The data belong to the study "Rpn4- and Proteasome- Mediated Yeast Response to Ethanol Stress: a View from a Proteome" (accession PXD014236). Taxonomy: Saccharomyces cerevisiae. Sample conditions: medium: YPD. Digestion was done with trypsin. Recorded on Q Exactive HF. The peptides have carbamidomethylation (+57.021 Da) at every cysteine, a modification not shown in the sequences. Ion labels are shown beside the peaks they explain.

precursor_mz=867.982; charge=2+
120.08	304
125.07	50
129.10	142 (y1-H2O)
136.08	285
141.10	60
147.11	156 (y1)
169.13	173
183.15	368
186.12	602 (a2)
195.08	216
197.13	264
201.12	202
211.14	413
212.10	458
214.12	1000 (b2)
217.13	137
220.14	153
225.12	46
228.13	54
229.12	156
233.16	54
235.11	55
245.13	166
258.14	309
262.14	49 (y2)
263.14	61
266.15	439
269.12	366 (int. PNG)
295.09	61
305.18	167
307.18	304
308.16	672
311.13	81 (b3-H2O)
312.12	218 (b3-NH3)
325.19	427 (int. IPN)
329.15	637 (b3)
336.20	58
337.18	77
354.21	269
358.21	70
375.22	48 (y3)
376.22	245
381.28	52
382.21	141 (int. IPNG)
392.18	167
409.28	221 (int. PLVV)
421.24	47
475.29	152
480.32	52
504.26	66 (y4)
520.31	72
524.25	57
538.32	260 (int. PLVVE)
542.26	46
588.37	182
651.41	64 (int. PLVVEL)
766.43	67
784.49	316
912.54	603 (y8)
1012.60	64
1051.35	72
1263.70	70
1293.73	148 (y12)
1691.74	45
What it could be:
  NVDIPNGIPLVVELDK [near certain]
PTMs: none
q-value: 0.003
Taxon: Saccharomyces cerevisiae
Neutral mass: 1733.949 Da
Stretches of unproven order: N1-V2, P5-I8, P9-V12